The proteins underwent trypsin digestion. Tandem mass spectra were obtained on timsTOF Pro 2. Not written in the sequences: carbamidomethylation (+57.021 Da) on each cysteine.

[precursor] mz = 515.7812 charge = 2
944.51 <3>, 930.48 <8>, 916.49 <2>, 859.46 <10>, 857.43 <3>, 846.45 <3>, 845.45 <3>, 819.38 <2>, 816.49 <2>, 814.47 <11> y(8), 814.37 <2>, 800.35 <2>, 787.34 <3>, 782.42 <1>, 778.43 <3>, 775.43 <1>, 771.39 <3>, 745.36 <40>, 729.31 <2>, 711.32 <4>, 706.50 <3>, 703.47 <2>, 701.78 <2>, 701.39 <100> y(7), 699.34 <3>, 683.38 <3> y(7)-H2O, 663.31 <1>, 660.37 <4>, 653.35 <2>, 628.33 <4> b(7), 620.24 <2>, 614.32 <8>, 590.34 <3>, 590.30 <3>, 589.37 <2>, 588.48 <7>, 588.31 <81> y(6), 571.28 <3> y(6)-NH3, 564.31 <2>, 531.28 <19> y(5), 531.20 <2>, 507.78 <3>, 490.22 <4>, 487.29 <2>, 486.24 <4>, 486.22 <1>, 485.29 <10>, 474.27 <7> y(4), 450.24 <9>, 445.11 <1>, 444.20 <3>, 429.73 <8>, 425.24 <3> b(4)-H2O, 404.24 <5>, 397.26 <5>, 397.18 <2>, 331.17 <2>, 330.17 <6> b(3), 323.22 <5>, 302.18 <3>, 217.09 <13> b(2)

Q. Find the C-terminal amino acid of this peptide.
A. The residue is arginine (R).

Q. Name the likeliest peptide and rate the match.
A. {"SEILGGAIDR": "99%"}